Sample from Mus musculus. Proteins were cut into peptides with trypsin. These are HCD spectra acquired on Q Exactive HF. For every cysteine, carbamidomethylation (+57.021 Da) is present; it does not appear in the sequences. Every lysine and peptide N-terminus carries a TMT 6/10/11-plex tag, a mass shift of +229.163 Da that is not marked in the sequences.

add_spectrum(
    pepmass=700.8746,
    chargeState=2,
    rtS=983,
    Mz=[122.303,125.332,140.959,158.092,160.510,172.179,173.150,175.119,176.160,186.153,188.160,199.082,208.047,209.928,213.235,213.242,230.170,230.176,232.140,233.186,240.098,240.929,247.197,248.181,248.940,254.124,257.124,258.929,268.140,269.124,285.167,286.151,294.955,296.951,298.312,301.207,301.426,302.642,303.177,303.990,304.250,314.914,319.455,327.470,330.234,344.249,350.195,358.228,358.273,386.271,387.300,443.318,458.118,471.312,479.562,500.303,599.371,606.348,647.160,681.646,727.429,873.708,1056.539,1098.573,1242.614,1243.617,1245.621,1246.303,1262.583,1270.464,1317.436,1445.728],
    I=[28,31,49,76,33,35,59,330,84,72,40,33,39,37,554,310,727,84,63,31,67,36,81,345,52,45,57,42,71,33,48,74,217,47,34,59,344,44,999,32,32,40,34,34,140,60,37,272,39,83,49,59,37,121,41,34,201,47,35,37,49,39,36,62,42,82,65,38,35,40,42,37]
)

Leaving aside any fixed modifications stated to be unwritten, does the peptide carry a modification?
No, nothing to report.

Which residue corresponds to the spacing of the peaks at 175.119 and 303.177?
Difference 128.058, in line with glutamine (Q) (residue mass 128.059).

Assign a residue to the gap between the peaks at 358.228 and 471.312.
Gap of 113.084 observed, consistent with residue mass 113.084 for leucine or isoleucine (L/I).

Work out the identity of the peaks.
175.119: y1
303.177: y2
358.228: b1
471.312: b2
599.371: b3
727.429: b4
1098.573: b7
158.092: y1-17
285.167: y2-18
286.151: y2-17
330.234: a1
443.318: a2
230.170: cleaved tag

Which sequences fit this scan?
QLQQQQDQR
Est. probability: 0.98
Next best: -

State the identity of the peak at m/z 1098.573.
m/z 1098.573 represents b7, namely the first 7 residues (QLQQQQD), charge 1+.

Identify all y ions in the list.
y1 and y2.